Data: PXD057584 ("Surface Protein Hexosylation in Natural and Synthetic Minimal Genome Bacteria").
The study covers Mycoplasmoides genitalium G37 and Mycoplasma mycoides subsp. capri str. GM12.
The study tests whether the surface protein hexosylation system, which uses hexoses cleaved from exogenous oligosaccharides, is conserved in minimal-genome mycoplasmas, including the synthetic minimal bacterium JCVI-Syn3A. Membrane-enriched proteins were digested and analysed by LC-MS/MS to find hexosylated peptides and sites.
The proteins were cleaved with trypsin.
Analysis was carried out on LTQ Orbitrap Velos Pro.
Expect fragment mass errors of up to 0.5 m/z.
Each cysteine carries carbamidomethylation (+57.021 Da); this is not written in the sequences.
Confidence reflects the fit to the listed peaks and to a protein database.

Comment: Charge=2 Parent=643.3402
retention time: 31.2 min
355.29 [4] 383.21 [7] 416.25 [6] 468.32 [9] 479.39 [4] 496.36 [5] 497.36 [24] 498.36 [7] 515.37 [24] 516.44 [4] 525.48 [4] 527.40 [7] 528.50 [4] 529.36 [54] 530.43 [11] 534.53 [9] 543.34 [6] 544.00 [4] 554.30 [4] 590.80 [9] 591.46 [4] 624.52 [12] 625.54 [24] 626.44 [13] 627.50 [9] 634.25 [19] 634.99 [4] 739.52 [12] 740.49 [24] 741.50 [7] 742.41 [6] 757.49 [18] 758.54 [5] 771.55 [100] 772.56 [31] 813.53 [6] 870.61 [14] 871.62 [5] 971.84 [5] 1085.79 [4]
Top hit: VTNTVEIPQER - confident
Theoretical neutral mass: 1284.6674 Da
Backbone bonds with an ion: 4 of 10
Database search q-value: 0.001
From protein: ribose-phosphate diphosphokinase (prs, A0AAE2EI75)
Peptide ends: one end was not made by the enzyme
Order not fixed by the main ion series: V1-T2, N3-T4, E6-I7, P8-R11
Identified fragments:
771.55	y6
529.36	y4
772.56	y6 isotope
515.37	b5
740.49	b7-NH3
497.36	b5-H2O
634.25	precursor-H2O^2
757.49	b7
870.61	y7
624.52	y5-H2O
739.52	b7-H2O
530.43	y4 isotope
534.53	y9-H2O^2
741.50	b7-NH3 isotope
416.25	b4
543.34	y9^2
871.62	y7 isotope
758.54	b7 isotope
516.44	b5 isotope